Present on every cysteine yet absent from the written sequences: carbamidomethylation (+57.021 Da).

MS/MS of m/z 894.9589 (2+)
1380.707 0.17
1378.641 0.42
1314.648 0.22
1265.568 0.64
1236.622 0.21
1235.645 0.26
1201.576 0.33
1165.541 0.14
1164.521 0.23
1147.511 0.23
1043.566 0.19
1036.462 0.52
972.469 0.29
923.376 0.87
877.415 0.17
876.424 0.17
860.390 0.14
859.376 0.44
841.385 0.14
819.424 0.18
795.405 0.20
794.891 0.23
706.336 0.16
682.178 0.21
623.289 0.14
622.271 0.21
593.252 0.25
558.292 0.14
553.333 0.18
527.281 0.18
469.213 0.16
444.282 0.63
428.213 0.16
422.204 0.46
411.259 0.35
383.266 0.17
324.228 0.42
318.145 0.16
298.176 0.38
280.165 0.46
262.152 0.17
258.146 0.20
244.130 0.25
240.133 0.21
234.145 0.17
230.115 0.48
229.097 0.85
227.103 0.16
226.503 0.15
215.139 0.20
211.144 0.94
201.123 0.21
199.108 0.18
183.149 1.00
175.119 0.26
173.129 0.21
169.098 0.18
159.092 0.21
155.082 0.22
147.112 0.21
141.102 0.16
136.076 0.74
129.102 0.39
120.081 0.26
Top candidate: ISPILTQIGEDAEM(ox)QK
Confidence: 99%
Could also be: none close
Modified residues: oxidation on M14 | Precursor mass error: +3.2 ppm | Explained intensity: 38% | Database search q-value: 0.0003 | Protein match: Eukaryotic translation initiation factor 3 subunit A (TIF32, A0ABP0D7U4) | Residues: 447-462 | Measured neutral mass: 1787.903 Da | Order not fixed by the main ion series: I1-S2, G9-E13, M14-Q15
Explained peaks: 923.38 y8, 1265.57 y11, 1036.46 y9, 280.17 b3-H2O, 422.20 y3, 859.38 y8-CH4SO, 1378.64 y12, 324.23 internal PIL, 129.10 y1-H2O, 298.18 b3, 411.26 b4, 794.89 y14++, 1164.52 y10, 1314.65 y12-CH4SO, 173.13 a2, 201.12 b2, 147.11 y1, 258.15 y2-NH3, 553.33 internal PILTQ, 383.27 a4, 428.21 internal QIGE

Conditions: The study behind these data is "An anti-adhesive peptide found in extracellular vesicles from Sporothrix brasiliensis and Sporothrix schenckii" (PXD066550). The sample analysed here came from Sporothrix sp. Proteolysis was carried out with trypsin. Measured on Orbitrap Exploris 480 (HCD).